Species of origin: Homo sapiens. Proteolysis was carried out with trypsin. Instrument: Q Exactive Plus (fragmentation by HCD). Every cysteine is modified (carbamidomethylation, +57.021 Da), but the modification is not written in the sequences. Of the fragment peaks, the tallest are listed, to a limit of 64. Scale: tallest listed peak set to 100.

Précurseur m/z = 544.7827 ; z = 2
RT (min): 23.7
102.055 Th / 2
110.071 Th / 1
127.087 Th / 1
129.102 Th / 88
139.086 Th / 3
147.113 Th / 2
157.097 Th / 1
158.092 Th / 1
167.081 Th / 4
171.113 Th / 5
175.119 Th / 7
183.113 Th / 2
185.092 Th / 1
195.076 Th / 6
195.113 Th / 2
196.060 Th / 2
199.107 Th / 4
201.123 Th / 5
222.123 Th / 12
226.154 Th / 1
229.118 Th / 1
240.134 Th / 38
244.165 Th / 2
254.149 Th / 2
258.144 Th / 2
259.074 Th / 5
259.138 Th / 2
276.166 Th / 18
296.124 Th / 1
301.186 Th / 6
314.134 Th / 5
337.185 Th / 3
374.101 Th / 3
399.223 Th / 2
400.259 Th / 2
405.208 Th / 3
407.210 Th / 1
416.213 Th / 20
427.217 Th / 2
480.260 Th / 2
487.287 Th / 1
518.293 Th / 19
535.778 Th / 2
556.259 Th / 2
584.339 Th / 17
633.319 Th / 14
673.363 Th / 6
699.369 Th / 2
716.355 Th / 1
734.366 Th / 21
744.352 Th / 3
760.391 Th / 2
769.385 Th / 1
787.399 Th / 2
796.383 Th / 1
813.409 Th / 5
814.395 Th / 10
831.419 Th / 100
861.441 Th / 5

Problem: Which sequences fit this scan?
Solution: EKPTDLETR
Confidence: 0.99

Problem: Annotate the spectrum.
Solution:
102.055 → a(1)
158.092 → y(1)-NH3
171.113 → internal PT-CO
175.119 → y(1)
199.107 → internal PT
201.123 → internal DL-CO
226.154 → internal KP
229.118 → internal DL
240.134 → b(2)-H2O
258.144 → b(2)
259.138 → y(2)-NH3
276.166 → y(2)
296.124 → internal PTD-H2O
314.134 → internal PTD
337.185 → b(3)-H2O
405.208 → y(3)
416.213 → y(7)²⁺
427.217 → internal PTDL
480.260 → y(8)²⁺
518.293 → y(4)
535.778 → precursor-H2O²⁺
556.259 → internal PTDLE
633.319 → y(5)
716.355 → y(6)-H2O
734.366 → y(6)
814.395 → y(7)-NH3
831.419 → y(7)
Apparently also in the isolation window: EM(+15.99)DDPSVGPK, 2+, precursor 545.74. Ions: y(1) 147.113, y(2) 244.165, y(3) 301.186, y(5) 487.287, y(6) 584.339, y(7) 699.369